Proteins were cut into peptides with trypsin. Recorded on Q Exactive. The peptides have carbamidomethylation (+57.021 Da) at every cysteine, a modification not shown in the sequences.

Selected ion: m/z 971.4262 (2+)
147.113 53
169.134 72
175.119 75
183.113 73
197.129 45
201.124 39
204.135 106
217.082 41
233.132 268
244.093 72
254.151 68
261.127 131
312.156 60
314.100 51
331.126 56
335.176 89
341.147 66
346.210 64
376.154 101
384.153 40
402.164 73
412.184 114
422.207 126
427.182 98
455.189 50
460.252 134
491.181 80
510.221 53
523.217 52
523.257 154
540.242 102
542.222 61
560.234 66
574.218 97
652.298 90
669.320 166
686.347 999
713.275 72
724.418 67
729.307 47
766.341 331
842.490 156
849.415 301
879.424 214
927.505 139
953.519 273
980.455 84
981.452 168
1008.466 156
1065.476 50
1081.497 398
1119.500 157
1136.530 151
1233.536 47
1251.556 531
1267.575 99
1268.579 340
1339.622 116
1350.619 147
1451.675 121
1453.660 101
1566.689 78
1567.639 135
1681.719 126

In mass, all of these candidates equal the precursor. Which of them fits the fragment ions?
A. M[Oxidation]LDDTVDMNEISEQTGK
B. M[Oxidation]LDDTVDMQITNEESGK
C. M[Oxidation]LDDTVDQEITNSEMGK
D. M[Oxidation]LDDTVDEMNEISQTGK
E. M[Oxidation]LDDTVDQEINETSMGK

E

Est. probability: 99%
Matched peaks: 1251.556 [y11]; 766.341 [y7]; 233.132 [a2]; 879.424 [y8]; 1119.500 [y10-NH3]; 1008.466 [y9]; 523.257 [y5]; 1136.530 [y10]; 1350.619 [y12]; 261.127 [b2]; 1681.719 [y15]; 422.207 [y4]; 1451.675 [y13]; 204.135 [y2]; 376.154 [b3]; 427.182 [b4-CH4SO]; 574.218 [b5-H2O]; 652.298 [y6]; 335.176 [y3]; 491.181 [b4]; 1566.689 [y14]; 312.156 [b3-CH4SO]; 147.113 [y1]; 1233.536 [y11-H2O]; 197.129 [b2-CH4SO]
Likely interfering peptide: ISASENAWTMYPENAQK/2 at m/z 970.45, with 201.124 [b2]; 346.210 [y3]; 460.252 [y4]; 686.347 [y6]; 849.415 [y7]; 980.455 [y8]; 1081.497 [y9]; 1267.575 [y10]